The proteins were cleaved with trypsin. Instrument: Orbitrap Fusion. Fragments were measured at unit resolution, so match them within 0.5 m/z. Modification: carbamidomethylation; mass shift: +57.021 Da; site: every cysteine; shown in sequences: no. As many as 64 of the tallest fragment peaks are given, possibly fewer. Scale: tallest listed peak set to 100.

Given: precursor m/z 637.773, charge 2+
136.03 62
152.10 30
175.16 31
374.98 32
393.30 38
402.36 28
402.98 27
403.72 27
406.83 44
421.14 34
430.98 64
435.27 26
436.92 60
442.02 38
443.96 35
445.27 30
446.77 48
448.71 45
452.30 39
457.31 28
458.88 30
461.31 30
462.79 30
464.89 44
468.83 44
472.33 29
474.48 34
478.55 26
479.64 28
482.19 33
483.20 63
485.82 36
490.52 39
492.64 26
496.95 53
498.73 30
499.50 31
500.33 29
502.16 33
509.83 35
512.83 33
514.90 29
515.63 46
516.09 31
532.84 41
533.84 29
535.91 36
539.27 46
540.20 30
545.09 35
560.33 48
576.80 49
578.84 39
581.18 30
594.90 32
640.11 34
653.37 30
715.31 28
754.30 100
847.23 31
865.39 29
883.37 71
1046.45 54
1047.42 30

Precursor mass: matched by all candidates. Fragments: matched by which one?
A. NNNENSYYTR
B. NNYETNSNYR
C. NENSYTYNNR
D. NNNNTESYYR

B

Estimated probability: 99%
Fragment assignments: 136.03 immonium Y, 175.16 y1, 435.27 y3-NH3, 452.30 y3, 514.90 y8-H2O++, 539.27 y4, 653.37 y5, 754.30 y6, 865.39 y7-H2O, 883.37 y7, 1046.45 y8, 1047.42 y8 isotope